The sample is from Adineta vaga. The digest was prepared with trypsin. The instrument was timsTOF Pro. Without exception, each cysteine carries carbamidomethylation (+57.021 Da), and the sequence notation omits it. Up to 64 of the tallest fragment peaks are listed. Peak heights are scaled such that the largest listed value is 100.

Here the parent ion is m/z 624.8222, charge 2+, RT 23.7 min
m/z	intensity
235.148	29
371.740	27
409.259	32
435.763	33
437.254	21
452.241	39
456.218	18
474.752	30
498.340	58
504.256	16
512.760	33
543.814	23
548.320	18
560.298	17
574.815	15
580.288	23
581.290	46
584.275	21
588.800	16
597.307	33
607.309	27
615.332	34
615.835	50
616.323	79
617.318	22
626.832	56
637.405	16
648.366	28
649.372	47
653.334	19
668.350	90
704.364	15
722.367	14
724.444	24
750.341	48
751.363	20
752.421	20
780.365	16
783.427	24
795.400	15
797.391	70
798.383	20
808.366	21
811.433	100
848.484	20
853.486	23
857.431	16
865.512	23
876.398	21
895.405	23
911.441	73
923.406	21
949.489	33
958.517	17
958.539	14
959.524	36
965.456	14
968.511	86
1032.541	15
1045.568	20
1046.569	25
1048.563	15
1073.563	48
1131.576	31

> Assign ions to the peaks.
456.218 -> y8^2+ | 504.256 -> y9-17^2+ | 512.760 -> y9^2+ | 560.298 -> y10-18^2+ | 580.288 -> y5-17 | 581.290 -> b5 | 597.307 -> y5 | 668.350 -> y6 | 780.365 -> y7-17 | 797.391 -> y7 | 911.441 -> y8 | 965.456 -> b9

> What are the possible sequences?
(-17.03)-QIINEAQQGHK, 99%